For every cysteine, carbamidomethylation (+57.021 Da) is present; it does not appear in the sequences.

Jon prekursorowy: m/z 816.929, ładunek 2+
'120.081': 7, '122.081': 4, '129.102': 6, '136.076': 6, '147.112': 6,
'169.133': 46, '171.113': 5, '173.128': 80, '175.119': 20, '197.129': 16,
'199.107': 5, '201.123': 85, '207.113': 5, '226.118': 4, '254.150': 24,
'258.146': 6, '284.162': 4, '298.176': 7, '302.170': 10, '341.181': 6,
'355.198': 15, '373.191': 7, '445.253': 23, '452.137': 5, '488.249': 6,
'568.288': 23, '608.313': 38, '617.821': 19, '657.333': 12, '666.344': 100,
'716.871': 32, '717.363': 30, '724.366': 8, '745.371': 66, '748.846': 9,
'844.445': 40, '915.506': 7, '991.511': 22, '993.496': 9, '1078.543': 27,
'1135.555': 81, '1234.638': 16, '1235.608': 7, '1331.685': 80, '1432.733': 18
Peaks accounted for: [(120.081, "imm F"), (136.076, "imm Y"), (169.133, "int(PV-CO)"), (171.113, "int(TP-CO)"), (173.128, "a2"), (175.119, "y1"), (197.129, "int(PV)"), (199.107, "int(TP)"), (201.123, "b2"), (254.150, "int(PVG)"), (284.162, "b3-H2O"), (298.176, "int(TPV)"), (302.170, "b3"), (341.181, "int(PVGS)"), (355.198, "int(TPVG)"), (445.253, "y4"), (488.249, "int(PVGSF)"), (568.288, "y10++"), (608.313, "y5"), (617.821, "y11++"), (657.333, "y12-H2O++"), (666.344, "y12++"), (716.871, "y13++"), (745.371, "y6"), (844.445, "y7"), (991.511, "y8"), (1078.543, "y9"), (1135.555, "y10"), (1234.638, "y11"), (1331.685, "y12"), (1432.733, "y13")]
Peptide candidates: {"SITPVGSFVHYGNVR": "99%"}
PTMs: none | Chemical formula: C74H113N21O21 | Calculated monoisotopic mass: 1631.8420 Da | Bond coverage: 11 of 14 | Measured neutral mass: 1631.843 Da | Residues whose order the peaks leave open: S1-I2, G12-V14

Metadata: Conditions of this sample: organism: marine phytoplankton community (marine metagenome); material: seawater particulate biomass on GFF filter; setting: coastal Antarctic surface ocean, shipboard incubation; treatment: iron + zinc. The peptides come from proteins digested with trypsin. Spectrometer: Orbitrap Fusion.